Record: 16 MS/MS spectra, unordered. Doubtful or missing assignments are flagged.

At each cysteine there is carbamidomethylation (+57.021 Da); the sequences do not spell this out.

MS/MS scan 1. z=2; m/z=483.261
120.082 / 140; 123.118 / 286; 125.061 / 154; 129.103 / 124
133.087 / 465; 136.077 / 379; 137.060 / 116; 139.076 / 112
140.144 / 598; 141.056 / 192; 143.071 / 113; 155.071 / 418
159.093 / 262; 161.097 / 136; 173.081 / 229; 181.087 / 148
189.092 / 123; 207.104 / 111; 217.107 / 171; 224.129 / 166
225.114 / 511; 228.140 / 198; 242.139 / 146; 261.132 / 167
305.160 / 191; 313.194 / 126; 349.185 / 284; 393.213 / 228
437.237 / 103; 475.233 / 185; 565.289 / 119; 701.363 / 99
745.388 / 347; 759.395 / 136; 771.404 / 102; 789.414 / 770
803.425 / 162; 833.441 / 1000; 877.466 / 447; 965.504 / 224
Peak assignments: nothing assigned
Best candidate: no peptide assigned
Neutral mass: 964.507 Da

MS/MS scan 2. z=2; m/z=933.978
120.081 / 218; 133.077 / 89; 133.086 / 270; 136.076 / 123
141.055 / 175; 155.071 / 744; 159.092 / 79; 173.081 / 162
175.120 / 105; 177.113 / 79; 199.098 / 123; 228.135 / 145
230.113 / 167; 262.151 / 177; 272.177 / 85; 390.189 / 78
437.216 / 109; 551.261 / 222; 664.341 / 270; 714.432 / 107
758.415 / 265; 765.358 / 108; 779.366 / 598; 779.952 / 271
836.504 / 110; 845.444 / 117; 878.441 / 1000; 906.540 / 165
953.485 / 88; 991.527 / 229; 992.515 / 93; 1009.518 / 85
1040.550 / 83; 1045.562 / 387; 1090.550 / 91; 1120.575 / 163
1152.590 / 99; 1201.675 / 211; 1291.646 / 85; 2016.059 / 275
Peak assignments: 175.120 is y1+ +R; 765.358 is b7+; 878.441 is b8+ +L; 991.527 is b9+ +L; 1120.575 is b10+ +E; 437.216 is internal EGLH
Best candidate: DENVAHVLLEGLHHQR - 0.70; else none of these - 0.30
Neutral mass: 1865.941 Da

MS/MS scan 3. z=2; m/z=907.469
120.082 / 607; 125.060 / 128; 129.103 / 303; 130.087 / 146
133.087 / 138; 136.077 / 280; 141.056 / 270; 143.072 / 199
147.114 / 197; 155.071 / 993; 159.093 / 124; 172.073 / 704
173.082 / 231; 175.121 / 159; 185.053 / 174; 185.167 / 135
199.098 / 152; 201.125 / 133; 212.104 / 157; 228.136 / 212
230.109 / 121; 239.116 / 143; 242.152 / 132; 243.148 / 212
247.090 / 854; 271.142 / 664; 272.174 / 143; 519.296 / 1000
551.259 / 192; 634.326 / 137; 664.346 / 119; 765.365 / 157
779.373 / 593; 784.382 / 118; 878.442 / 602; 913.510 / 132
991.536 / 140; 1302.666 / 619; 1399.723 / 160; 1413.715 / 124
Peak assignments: 147.114 is y1+ +K; 519.296 is y5+; 634.326 is y6+ +D; 1302.666 is y12+; 172.073 is b2+ +GN; 271.142 is b3+ +V; 129.103 is y1-H2O+; 130.087 is y1-NH3+; 201.125 is y2-NH3+; 243.148 is a3+; 120.082 is Imm-F
Best candidate: GNVLQPEESLLDPFGAK - 0.90
Neutral mass: 1812.923 Da

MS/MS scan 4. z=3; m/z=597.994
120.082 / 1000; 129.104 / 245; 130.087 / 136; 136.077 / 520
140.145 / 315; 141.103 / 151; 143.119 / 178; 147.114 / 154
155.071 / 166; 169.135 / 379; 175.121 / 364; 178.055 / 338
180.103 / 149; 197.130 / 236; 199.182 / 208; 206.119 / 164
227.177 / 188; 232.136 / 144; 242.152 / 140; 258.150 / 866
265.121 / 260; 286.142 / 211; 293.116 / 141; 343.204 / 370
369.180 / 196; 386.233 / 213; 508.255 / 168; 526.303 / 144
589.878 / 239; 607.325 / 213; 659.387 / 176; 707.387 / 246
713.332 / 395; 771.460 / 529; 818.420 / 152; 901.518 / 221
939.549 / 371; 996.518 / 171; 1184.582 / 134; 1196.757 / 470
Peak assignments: 147.114 is y1+ +K; 526.303 is y4+ +HIE; 197.130 is b2+ +PV; 369.180 is b4+ +GD; 129.104 is y1-H2O+; 130.087 is y1-NH3+; 169.135 is a2+
Best candidate: PVGDLLIDSLQDHIEK - 0.40; else none of these - 0.60
Neutral mass: 1790.960 Da

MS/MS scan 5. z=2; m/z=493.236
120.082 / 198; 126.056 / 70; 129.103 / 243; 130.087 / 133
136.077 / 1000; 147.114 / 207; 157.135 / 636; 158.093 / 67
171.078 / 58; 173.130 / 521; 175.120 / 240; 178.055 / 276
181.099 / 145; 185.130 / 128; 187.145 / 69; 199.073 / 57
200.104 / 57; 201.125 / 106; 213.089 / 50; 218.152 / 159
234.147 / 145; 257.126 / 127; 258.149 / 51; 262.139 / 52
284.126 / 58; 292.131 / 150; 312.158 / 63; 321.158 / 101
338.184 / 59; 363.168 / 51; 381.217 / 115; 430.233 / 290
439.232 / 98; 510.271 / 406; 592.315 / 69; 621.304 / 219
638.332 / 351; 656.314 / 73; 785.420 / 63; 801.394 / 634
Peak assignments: 147.114 is y1+ +K; 234.147 is y2+ +S; 381.217 is y3+ +F; 656.314 is y5+ +M[Oxidation]Q; 129.103 is y1-H2O+; 130.087 is y1-NH3+; 199.073 is b2-H2O+; 312.158 is b3-H2O+; 120.082 is Imm-F
Best candidate: ESLM[Oxidation]QFSK - 0.80; else none of these - 0.20
Neutral mass: 984.457 Da

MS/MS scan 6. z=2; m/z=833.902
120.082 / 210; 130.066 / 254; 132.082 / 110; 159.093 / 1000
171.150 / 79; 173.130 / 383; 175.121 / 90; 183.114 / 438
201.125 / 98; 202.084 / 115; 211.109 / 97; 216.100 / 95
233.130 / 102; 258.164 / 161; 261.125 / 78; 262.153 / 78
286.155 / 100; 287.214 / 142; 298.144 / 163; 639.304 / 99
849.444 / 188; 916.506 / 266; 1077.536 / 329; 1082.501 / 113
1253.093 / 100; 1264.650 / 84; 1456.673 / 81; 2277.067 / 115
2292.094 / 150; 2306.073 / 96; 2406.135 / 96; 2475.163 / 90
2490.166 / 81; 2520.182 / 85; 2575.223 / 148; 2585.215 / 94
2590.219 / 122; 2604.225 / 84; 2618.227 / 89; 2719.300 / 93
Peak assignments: 639.304 is y5+; 849.444 is y7+ +PL; 1077.536 is y9+ +PM; 1456.673 is y12+ +YSE; 120.082 is Imm-F
Best candidate: IPYSEPMPLSFEEK - 0.60; else none of these - 0.40
Neutral mass: 1665.789 Da

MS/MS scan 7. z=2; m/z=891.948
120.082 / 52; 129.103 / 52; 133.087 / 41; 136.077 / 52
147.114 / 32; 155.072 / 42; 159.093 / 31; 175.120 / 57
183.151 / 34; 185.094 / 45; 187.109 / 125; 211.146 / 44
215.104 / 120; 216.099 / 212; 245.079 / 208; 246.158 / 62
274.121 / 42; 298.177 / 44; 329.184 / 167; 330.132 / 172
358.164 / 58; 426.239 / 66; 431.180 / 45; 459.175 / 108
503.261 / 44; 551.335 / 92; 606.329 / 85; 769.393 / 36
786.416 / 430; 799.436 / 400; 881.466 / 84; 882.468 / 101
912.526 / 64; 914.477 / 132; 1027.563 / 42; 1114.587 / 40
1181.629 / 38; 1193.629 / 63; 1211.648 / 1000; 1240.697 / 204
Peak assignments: 175.120 is y1+ +R; 503.261 is y5+; 786.416 is y8+ +PSV; 914.477 is y9+ +Q; 1027.563 is y10+ +L; 1114.587 is y11+ +S; 1211.648 is y12+ +P; 606.329 is y12++; 215.104 is b2+ +DV; 330.132 is b3+ +D; 459.175 is b4+ +E; 769.393 is y8-NH3+; 1193.629 is y12-H2O+; 187.109 is a2+; 431.180 is a4+; 183.151 is internal LP-CO; 185.094 is internal PS; 211.146 is internal LP; 245.079 is internal DE; 298.177 is internal LPS; 329.184 is internal SLQ; 358.164 is internal DEL; 426.239 is internal PSLQ
Best candidate: DVDELPSLQPSVGSPSR - 0.99
Neutral mass: 1781.881 Da

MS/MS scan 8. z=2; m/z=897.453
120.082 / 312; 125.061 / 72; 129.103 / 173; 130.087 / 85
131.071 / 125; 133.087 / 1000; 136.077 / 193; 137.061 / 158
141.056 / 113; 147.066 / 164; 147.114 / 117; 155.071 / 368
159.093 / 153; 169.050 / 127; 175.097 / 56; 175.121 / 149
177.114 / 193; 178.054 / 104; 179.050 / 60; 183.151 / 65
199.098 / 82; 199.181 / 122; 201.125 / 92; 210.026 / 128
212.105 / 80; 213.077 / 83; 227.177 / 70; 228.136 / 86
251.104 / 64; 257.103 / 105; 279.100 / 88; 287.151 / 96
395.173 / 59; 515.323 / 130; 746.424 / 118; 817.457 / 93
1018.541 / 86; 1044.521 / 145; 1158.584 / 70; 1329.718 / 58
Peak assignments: 175.121 is y1+ +R; 1018.541 is y9+; 1329.718 is y12+ +PTL; 279.100 is b2+ +DY; 251.104 is a2+; 120.082 is Imm-F; 136.077 is Imm-Y
Best candidate: DYVSPTLDLSNPAVFR - 0.50; else none of these - 0.50
Neutral mass: 1792.891 Da

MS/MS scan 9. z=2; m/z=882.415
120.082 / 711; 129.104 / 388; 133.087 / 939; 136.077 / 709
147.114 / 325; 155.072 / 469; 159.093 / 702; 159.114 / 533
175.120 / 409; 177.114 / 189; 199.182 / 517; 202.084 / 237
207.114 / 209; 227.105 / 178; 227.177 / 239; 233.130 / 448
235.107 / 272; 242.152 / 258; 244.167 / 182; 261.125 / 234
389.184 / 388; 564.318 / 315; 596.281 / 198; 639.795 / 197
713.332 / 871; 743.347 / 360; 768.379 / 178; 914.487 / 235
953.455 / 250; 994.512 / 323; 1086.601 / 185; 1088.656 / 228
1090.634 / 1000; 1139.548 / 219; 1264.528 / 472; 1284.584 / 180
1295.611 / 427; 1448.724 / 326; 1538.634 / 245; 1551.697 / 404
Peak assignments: 175.120 is y1+ +R; 768.379 is y6+; 953.455 is y8+ +GQ; 1139.548 is y9+ +W; 1551.697 is y13+; 120.082 is Imm-F; 159.093 is Imm-W
Best candidate: IVPEGEWGQFM[Oxidation]DALR - 0.70; else none of these - 0.30
Neutral mass: 1762.815 Da

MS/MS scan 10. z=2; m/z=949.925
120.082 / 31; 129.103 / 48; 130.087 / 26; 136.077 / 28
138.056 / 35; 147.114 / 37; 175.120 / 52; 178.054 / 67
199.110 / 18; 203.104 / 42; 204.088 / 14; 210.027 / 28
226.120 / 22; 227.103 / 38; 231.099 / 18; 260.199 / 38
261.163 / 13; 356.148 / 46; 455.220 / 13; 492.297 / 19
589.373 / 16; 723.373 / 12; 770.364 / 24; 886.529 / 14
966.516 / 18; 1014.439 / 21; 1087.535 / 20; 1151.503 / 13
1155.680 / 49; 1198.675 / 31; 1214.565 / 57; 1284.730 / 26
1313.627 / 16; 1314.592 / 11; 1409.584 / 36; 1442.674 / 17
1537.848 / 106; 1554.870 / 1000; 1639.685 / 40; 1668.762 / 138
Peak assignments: 147.114 is y1+ +K; 260.199 is y2+ +L; 770.364 is y7+; 1014.439 is y9+ +ED; 1214.565 is y11+ +SI; 1313.627 is y12+ +V; 1442.674 is y13+ +E; 1668.762 is y15+ +PE; 231.099 is b2+ +TE; 1639.685 is b15+; 129.103 is y1-H2O+; 130.087 is y1-NH3+; 203.104 is a2+; 356.148 is internal EPE; 455.220 is internal PEEV
Best candidate: TEPEEVSIEDSAQSDLK, carrying a sodium ion in place of a proton (+21.982 Da) at an undetermined site - 0.90
Neutral mass: 1897.835 Da

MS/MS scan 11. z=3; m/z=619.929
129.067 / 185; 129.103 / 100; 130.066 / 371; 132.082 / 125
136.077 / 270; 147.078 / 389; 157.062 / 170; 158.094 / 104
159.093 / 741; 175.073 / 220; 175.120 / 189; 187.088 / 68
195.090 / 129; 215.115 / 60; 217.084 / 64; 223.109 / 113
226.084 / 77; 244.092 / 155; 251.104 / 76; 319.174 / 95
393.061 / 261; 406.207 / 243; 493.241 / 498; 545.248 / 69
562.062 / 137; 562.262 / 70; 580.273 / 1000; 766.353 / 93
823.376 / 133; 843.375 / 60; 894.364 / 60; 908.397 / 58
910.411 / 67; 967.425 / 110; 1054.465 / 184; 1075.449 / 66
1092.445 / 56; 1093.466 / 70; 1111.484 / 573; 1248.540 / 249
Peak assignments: 175.120 is y1+ +R; 319.174 is y3+ +SG; 406.207 is y4+ +S; 493.241 is y5+ +S; 580.273 is y6+ +S; 766.353 is y7+ +W; 823.376 is y8+ +G; 910.411 is y9+ +S; 967.425 is y10+ +G; 1054.465 is y11+ +S; 1111.484 is y12+ +G; 1248.540 is y13+ +H; 175.073 is b2+ +SS; 1092.445 is b12+; 158.094 is y1-NH3+; 215.115 is y2-NH3+; 562.262 is y6-H2O+; 1093.466 is y12-H2O+; 157.062 is b2-H2O+; 244.092 is b3-H2O+; 147.078 is a2+; 195.090 is internal HG; 223.109 is internal SY-CO; 251.104 is internal SY; 136.077 is Imm-Y; 159.093 is Imm-W
Best candidate: SSSYGQHGSGSGWSSSSGR - 0.99
Neutral mass: 1856.765 Da

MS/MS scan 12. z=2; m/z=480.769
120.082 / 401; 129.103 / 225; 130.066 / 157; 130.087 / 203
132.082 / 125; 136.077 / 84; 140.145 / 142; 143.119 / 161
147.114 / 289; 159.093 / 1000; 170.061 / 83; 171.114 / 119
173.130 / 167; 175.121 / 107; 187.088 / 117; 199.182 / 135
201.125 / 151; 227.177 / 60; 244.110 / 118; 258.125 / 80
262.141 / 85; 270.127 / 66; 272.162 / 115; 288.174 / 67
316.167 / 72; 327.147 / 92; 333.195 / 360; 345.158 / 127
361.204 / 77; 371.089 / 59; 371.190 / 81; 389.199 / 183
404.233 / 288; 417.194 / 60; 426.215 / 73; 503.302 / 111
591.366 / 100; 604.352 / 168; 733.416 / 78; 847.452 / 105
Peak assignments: 175.121 is y1+ +R; 404.233 is y4+ +SAA; 503.302 is y5+ +V; 733.416 is y7+ +MV; 847.452 is y8+ +N
Best candidate: LNMVVSAAR - 0.85; else none of these - 0.15
Neutral mass: 959.523 Da

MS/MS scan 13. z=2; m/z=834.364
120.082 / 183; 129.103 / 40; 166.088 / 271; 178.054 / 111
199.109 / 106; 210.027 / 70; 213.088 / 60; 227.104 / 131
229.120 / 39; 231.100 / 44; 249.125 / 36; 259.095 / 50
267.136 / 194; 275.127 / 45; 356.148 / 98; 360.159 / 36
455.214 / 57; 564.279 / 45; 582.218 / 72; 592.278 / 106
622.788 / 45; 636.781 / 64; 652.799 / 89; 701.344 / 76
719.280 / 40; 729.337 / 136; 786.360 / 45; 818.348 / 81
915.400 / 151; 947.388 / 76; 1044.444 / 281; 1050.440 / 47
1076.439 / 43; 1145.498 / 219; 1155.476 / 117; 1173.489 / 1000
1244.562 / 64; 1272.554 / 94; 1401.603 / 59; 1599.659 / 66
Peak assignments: 166.088 is y1+ +F; 267.136 is y2+ +T; 227.104 is b2+ +PE; 356.148 is b3+ +E; 455.214 is b4+ +V; 592.278 is b5+ +H; 729.337 is b6+ +H; 786.360 is b7+ +G; 915.400 is b8+ +E; 1044.444 is b9+ +E; 1173.489 is b10+ +E; 1272.554 is b11+ +V; 636.781 is b11++; 1401.603 is b12+ +E; 249.125 is y2-H2O+; 1155.476 is b10-H2O+; 199.109 is a2+; 564.279 is a5+; 701.344 is a6+; 1145.498 is a10+; 1244.562 is a11+; 213.088 is internal ET-H2O; 229.120 is internal EV; 231.100 is internal ET; 259.095 is internal EE; 275.127 is internal HH; 120.082 is Imm-F
Best candidate: PEEVHHGEEEVETF - 0.99
Neutral mass: 1666.713 Da

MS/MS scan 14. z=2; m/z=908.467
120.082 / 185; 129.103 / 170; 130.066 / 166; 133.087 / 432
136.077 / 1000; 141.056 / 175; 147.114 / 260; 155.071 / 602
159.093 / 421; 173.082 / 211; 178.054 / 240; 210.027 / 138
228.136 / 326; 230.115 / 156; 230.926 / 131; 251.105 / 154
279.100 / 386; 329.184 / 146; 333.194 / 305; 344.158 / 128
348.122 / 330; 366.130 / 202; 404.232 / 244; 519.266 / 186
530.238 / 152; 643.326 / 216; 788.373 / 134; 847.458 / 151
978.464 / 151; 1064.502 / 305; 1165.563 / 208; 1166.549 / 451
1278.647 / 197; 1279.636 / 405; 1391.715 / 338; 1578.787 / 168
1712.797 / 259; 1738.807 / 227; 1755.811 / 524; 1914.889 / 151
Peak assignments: nothing assigned
Best candidate: none found
Neutral mass: 1814.919 Da

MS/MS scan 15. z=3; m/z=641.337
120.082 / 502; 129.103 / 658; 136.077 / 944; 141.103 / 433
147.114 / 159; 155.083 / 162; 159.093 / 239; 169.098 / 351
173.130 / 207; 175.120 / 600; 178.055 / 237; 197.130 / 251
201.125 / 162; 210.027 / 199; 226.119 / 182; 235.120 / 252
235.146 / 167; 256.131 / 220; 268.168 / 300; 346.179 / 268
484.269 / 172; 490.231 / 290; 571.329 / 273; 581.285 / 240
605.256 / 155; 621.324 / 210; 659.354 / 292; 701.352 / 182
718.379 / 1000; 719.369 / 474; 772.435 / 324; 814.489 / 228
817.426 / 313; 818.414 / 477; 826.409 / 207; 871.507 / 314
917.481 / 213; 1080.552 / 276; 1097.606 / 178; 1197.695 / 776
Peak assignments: 175.120 is y1+ +R; 484.269 is y4+ +THA; 621.324 is y5+ +H; 718.379 is y6+ +P; 1197.695 is y11+; 169.098 is b2+ +PA; 226.119 is b3+ +G; 701.352 is y6-NH3+; 141.103 is a2+; 268.168 is internal PGL; 120.082 is Imm-F
Best candidate: PAGFSQHPGLLVPHTHAR - 0.85; else none of these - 0.15
Neutral mass: 1920.989 Da

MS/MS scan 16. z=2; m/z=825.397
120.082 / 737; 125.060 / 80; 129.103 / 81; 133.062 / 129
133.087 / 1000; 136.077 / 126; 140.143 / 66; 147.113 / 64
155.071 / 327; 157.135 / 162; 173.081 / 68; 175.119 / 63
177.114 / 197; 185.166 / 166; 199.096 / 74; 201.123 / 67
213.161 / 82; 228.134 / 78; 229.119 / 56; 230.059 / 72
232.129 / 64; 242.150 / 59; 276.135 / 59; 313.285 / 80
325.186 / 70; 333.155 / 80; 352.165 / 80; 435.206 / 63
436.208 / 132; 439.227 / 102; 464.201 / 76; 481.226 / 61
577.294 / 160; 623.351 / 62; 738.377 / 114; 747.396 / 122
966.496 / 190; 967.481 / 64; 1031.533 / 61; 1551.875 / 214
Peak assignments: 133.062 is y1+ +N; 232.129 is y2+ +V; 325.186 is b3+ +NPL; 439.227 is b4+ +N; 623.351 is b6+ +LA; 738.377 is b7+ +D; 966.496 is b9+ +LD; 120.082 is Imm-F
Best candidate: NPLNLADLDMFSSVN - 0.99
Neutral mass: 1648.779 Da

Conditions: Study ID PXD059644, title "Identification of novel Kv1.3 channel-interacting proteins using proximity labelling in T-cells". This one is from Homo sapiens. Protein cleavage by trypsin. The data come from Q Exactive. Processing: isotope clusters collapsed and converted to charge 1; other peaks left as measured.